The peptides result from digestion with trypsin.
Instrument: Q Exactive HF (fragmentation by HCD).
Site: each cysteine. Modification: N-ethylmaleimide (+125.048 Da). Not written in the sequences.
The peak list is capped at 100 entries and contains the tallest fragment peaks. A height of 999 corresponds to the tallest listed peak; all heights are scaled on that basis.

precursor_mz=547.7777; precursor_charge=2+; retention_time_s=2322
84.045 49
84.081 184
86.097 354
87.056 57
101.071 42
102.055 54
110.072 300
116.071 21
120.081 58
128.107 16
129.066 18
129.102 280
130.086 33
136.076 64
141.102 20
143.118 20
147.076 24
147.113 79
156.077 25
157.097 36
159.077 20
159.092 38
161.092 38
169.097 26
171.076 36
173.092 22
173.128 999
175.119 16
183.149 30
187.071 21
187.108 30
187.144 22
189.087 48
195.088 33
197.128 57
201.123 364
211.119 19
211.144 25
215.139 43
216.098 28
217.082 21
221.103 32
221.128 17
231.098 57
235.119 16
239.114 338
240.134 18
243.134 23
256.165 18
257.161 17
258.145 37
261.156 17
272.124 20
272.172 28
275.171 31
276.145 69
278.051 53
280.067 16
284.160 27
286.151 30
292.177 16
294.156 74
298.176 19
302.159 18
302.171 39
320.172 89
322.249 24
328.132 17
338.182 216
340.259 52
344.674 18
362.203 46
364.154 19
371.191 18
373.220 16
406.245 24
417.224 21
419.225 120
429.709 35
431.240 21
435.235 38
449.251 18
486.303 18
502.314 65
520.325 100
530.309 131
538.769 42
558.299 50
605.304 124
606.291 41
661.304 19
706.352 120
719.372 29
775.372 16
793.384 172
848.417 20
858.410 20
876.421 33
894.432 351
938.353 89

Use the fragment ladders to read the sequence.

Given a precursor m/z of 547.7777 and a charge of 2+, the neutral mass equals 1093.541 Da.

Reading from the C-terminal end, the y series starts at water plus a proton (19.018):
y1 147.113: +128.095 = K
y2 275.171: +128.058 = Q
y3 362.203: +87.032 = S
y4 419.225: +57.022 = G
y5 605.304: +186.079 = W
y6 706.352: +101.048 = T
y7 793.384: +87.032 = S
y8 894.432: +101.048 = T
MH+ minus the last y ion: 200.12 = possibly L/I + S, or T + V (order not shown)

b ladder, read from the N-terminal end, beginning with a proton (1.007):
b2 201.123: +200.116 = possibly L/I + S, or T + V (order not shown)
b3 302.171: +101.048 = T

The steps fix [200.116]TSTWGSQK, where a mass stands for residues that they leave open.

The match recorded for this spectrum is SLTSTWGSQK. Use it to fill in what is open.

200.116 Da is SL, whose residues add up to 200.116.
Whole peptide: calculated 1093.540 Da, measured 1093.541.

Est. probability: 99%
Assigned peaks:
- Q-NH3 immonium, 84.045
- K-NH3 immonium, 84.081
- L/I immonium, 86.097
- Q immonium, 101.071
- y1-H2O, 129.102
- y1-NH3, 130.086
- y1, 147.113
- W immonium, 159.092
- int TS-CO, 161.092
- int TS-H2O, 171.076
- a2, 173.128
- int LT-CO, 187.144
- int TS, 189.087
- int LT-H2O, 197.128
- b2, 201.123
- int LT, 215.139
- int SQ, 216.098
- y2-H2O, 257.161
- y2-NH3, 258.145
- y2, 275.171
- b3-H2O, 284.160
- b3, 302.171
- y6-H2O^2+, 344.674
- y3, 362.203
- b4-H2O, 371.191
- y4, 419.225
- prec-H2O^2+, 538.769
- y5, 605.304
- y6, 706.352
- y7-H2O, 775.372
- y7, 793.384
- y8-H2O, 876.421
- y8, 894.432